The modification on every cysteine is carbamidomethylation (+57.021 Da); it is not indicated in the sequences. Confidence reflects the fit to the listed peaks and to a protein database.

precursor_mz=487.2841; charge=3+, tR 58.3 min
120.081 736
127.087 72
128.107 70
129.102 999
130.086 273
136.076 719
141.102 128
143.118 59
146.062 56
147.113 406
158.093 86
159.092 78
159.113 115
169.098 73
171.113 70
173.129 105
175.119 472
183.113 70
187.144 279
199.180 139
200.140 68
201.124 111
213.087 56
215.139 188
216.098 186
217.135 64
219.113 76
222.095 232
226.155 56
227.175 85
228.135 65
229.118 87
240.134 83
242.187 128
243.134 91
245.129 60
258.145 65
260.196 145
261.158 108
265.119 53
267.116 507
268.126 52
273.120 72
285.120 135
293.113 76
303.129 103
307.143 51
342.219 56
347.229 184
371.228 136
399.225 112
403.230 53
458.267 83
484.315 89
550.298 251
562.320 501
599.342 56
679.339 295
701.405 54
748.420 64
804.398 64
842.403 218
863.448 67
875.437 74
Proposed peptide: IKEIIDSVSQSLK
Confidence in the match: near certain, 99%
Calculated mass: 1458.8294 Da
Intensity explained: 31%
Bonds covered: 9 of 12
Order taken from the database: I1-K2, S7-V8, S9-Q10
Explained peaks:
m/z 129.102: y1-H2O+
m/z 130.086: y1-NH3+
m/z 147.113: y1+
m/z 242.187: b2+
m/z 260.196: y2+
m/z 285.120: int SQS-H2O
m/z 303.129: int SQS
m/z 347.229: y3+
m/z 371.228: b3+
m/z 484.315: b4+
m/z 562.320: y5+
m/z 748.420: y7+
m/z 863.448: y8+

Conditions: The sample originates from Treponema denticola ATCC 35405. Conditions of this sample: strain: ATCC 35405. The peptides come from proteins digested with trypsin. The data come from Q Exactive.